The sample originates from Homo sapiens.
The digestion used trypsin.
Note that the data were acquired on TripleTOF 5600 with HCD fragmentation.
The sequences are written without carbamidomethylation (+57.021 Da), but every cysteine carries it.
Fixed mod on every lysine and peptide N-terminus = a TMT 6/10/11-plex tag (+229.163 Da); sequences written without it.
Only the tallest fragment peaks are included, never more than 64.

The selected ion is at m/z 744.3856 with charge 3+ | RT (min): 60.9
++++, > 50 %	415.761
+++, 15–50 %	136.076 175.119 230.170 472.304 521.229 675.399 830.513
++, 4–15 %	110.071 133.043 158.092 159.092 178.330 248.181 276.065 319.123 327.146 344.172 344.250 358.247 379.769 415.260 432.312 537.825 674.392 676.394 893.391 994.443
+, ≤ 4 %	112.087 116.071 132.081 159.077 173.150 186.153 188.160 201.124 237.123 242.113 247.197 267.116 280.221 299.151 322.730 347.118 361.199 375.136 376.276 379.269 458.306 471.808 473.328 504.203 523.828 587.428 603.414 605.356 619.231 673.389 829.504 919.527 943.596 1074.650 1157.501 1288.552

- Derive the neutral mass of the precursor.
  2230.135 Da, found by subtracting 1.00728 from the m/z and multiplying the difference by 3.

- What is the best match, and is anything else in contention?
  KGADIMYTGTVDCWR
Probability correct: 0.99
Not ruled out: none in contention

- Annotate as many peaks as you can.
  b4++	415.761
whole tag	230.170
y3+	521.229
b4+	830.513
y1+	175.119
imm Y	136.076
b5++	472.304
imm W	159.092
b6++	537.825
CW-CO internal	319.123
y2-NH3+	344.172
y7+	893.391
y1-NH3+	158.092
y8+	994.443
b3++	358.247
DC internal	276.065
imm C(cam)	133.043
y9+	1157.501
y2+	361.199
b5+	943.596
TG internal	159.077
y3-NH3+	504.203
y4-NH3+	619.231
VDC internal	375.136
CW internal	347.118
b6+	1074.650
b2++	322.730
b1+	587.428
TV internal	201.124
y10+	1288.552
imm R-NH3	112.087

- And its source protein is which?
  ADP/ATP translocase 1 (SLC25A4, P12235), residues 245 to 259; the same sequence is also encoded elsewhere (other genes: 1).

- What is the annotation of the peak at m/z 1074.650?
  You are looking at b6+ at m/z 1074.650, which corresponds to the first 6 residues (KGADIM), charge 1+.

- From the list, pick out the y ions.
  y1, y2, y3, y7, y8, y9 and y10.

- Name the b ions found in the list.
  b1, b2, b3, b4, b5 and b6.